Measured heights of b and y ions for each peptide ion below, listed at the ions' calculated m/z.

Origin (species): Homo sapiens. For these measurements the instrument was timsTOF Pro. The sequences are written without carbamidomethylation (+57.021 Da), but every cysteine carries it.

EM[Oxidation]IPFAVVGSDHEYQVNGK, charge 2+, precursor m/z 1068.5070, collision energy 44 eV
277.0853	100	b2
390.1693	74	b3
705.3276	31	b6
708.3675	59	y6
804.3961	62	b7
1089.4960	37	y9

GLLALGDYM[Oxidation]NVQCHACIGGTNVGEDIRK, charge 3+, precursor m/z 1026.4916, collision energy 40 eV
284.1969	60	b3
355.2340	63	b4
416.2980	25	y3
468.3181	35	b5
525.3395	42	b6
629.8411	100	y12(2+)
640.3665	11	b7
745.3750	75	y14(2+)
803.4298	11	b8
930.5003	11	y8
950.4652	27	b9
966.9419	69	b17(2+)
1007.4833	27	y18(2+)
1031.5480	28	y9
1064.5048	95	y19(2+)
1064.5081	51	b10
1138.0225	28	y20(2+)
1219.5541	48	y21(2+)
1274.0748	47	b24(2+)
1277.0676	31	y22(2+)
1305.5784	64	y23(2+)
1362.1204	49	y24(2+)

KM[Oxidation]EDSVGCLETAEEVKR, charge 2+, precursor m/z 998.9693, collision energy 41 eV
402.2823	79	y3
520.2072	57	b4
531.3250	100	y4
607.2392	58	b5
660.3675	69	y5
706.3076	42	b6
832.4523	67	y7
923.3597	69	b8
961.4949	42	y8
1074.5790	43	y9
1165.4863	27	b10
1291.6311	11	y11
1477.7316	13	y13